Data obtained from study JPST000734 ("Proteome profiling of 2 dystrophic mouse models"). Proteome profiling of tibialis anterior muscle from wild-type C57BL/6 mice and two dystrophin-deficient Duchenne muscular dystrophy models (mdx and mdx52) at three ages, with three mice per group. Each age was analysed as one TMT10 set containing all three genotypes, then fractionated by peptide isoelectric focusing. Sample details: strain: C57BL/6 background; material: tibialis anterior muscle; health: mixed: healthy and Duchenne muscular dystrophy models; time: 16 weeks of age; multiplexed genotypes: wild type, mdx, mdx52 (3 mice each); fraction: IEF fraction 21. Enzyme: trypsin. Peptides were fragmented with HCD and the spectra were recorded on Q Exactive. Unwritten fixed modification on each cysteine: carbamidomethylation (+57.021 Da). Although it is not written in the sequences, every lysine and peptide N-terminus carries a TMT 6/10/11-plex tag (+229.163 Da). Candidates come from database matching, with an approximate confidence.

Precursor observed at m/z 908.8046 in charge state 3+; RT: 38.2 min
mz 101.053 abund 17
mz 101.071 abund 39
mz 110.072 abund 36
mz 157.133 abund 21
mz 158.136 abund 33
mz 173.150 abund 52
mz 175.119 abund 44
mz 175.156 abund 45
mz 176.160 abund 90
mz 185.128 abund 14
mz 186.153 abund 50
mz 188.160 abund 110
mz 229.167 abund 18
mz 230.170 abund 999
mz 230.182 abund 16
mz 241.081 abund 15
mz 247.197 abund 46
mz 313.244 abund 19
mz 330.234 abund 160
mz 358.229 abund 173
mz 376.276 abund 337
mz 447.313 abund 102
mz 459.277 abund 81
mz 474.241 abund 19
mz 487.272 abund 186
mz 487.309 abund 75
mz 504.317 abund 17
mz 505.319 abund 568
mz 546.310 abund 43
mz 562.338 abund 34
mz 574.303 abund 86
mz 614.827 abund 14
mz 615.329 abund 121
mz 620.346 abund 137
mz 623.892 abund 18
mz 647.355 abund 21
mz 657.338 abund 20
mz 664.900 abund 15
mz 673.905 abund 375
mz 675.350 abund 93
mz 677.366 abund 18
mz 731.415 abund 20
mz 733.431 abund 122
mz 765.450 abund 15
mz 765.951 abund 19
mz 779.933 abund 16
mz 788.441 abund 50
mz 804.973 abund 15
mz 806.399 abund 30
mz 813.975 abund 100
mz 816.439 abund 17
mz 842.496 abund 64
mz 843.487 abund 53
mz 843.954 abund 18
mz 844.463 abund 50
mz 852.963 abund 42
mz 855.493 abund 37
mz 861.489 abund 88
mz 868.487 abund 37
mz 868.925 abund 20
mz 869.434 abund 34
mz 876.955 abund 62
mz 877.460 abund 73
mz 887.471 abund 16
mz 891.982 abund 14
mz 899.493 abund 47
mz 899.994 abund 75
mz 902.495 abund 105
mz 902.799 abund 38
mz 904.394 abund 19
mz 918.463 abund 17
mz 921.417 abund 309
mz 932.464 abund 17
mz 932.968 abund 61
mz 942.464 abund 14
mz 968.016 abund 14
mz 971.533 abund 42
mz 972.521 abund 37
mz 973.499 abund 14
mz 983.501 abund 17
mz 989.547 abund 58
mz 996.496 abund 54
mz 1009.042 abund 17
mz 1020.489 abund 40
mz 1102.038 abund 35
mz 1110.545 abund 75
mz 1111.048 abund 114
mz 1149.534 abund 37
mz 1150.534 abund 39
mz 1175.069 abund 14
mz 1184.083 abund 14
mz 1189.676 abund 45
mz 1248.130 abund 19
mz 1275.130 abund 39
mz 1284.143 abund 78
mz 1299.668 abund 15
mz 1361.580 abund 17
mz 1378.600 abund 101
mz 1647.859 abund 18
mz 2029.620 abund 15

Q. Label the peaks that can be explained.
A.
ion	m/z
imm. Q	101.071
cleaved tag	230.170
a(1)	330.234
b(1)	358.229
y(1)	376.276
a(2)	459.277
b(2)	487.272
y(2)-H2O	487.309
y(2)	505.319
a(3)	546.310
b(3)	574.303
y(3)	620.346
a(4)	647.355
b(4)-H2O	657.338
y(7)-H2O++	664.900
y(7)++	673.905
b(4)	675.350
y(8)++	731.415
y(4)	733.431
y(9)-NH3++	779.933
y(9)++	788.441
b(5)	806.399
y(10)-H2O++	843.954
y(5)-NH3	844.463
y(10)++	852.963
y(5)	861.489
y(11)++	902.495
p-H2O+++	902.799
b(6)-NH3	904.394
b(6)	921.417
b(12)++	932.464
y(6)-H2O	971.533
y(6)-NH3	972.521
y(6)	989.547
b(13)++	996.496
b(7)	1020.489
b(15)-NH3++	1102.038
b(15)++	1110.545
y(15)-NH3++	1111.048
b(8)	1149.534
b(8) isotope	1150.534
b(16)++	1175.069
y(16)++	1184.083
b(10)-NH3	1361.580
b(10)	1378.600

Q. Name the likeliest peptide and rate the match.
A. QESTMDVENDKQQLDEK [confident]

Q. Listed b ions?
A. b1, b2, b3, b4, b5, b6, b7, b8, b10, b12, b13, b15 and b16.

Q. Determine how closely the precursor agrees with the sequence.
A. That is an error of +1.0 ppm, since the calculated m/z is 908.8037.

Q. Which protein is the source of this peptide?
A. Myosin-1 (Myh1, Q5SX40), residues 1070 to 1086.